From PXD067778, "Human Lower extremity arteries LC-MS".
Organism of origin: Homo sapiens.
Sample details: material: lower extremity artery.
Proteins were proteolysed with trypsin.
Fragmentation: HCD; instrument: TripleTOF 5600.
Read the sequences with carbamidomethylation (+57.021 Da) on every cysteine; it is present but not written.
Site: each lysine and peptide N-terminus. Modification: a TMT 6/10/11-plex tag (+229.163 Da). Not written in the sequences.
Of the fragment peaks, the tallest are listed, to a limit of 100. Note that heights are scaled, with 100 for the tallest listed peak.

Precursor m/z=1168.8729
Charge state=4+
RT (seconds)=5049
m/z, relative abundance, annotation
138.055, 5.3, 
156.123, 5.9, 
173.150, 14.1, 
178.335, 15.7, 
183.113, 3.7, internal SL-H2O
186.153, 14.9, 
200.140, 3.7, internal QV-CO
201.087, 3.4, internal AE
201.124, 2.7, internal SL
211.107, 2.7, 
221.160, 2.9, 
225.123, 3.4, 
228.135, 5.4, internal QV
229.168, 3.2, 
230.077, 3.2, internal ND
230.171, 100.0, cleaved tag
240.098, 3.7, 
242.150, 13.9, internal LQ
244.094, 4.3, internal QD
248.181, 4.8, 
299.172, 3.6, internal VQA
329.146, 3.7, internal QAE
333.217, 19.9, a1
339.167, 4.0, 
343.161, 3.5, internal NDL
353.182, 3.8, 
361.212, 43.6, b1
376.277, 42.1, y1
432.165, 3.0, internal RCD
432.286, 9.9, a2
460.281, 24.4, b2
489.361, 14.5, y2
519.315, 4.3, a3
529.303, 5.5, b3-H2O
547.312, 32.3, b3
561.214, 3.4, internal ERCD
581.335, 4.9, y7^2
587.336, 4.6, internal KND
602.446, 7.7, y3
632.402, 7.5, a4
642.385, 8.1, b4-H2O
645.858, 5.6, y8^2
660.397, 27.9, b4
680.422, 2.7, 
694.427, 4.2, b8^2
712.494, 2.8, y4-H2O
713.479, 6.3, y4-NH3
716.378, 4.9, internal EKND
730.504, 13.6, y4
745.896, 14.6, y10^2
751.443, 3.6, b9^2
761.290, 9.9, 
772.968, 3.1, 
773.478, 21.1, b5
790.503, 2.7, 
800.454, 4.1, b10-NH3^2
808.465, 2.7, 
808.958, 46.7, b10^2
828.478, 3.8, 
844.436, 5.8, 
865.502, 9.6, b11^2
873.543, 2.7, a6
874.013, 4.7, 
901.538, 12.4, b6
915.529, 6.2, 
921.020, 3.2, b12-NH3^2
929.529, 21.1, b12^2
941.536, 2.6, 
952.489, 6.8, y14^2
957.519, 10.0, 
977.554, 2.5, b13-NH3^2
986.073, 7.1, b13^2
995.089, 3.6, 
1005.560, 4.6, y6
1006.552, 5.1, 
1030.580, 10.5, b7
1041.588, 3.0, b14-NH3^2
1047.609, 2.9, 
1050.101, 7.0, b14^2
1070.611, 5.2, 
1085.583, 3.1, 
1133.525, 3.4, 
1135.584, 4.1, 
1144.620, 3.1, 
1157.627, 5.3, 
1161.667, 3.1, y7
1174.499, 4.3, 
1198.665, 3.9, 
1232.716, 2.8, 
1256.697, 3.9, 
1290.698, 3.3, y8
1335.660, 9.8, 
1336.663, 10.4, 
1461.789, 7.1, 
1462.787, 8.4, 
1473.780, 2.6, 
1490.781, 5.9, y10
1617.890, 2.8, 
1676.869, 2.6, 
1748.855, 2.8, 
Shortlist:
- MVSLLQEKNDLQLQVQAEQDNLADAEERCDQLIK [near certain]
Modifications: only the fixed ones
Chemical formula: C190[13C]12H338N51[15N]3O67S2
Calculated mass: 4671.4456 Da
Precursor mass error: +3.6 ppm
Intensity explained: 73%
From protein: Myosin-7 (MYH7, P12883)
Location: 877-910
Stretches of unproven order: V15-D20, N21-D24, A25-E26, C29-D30